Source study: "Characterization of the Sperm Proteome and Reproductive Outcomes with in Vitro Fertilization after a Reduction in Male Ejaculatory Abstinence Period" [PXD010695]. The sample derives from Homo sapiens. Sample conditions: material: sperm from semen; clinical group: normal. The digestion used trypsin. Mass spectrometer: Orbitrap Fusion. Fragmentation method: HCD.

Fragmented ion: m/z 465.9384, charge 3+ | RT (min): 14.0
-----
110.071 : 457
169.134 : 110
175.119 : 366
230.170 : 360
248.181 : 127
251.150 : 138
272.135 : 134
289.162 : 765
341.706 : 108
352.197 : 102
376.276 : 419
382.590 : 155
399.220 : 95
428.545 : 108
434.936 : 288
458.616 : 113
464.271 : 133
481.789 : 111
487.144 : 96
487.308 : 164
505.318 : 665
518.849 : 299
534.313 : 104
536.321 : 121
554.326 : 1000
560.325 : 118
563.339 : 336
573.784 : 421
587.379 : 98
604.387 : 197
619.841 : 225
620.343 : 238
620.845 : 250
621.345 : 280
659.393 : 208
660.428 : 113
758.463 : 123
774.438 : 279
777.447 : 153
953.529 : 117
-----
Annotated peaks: y1 at 175.119 | y2 at 289.162 | b5++ at 554.326 | y2-NH3 at 272.135 | whole tag at 230.170
Peptide call: [TMT6plex]-EIYK[TMT6plex]DNR
Probability: 0.80
Precursor neutral mass: 1394.793 Da